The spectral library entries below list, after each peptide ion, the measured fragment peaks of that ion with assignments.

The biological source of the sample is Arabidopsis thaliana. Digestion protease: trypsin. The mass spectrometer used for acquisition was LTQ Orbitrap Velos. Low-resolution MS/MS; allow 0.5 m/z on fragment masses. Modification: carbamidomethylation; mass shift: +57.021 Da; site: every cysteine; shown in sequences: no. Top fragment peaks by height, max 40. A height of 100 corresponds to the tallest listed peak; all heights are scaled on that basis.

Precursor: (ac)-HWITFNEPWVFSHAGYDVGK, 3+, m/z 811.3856
```text
1034.30,100 = y18++
977.77,48 = y17++
667.68,40
1056.86,36 = b17-H2O++
799.60,35
732.17,34 = y13++
1080.56,32 = y10
1065.83,32 = b17++
1127.43,29 = y19++
1035.10,28
766.59,18
952.62,18 = b7-H2O
889.25,17 = b14-H2O++
874.58,16
792.63,16
1106.70,16
793.42,16
709.35,15 = y7
933.54,15 = y9
638.47,15 = y6
853.75,14 = y15++ or b13-H2O++
978.62,14
1128.16,14
927.24,14 = y16++
1066.59,13
348.23,12 = b2-H2O
846.49,12 = y8
794.38,12
879.72,11
668.51,10
973.61,10
970.48,10 = b7
854.90,9
540.97,9 = y10++
801.83,9
767.72,9
1462.90,9 = y13
710.62,9
1143.88,9 = b19++
590.43,9 = y11++
```
Confidence in the match: good, 85%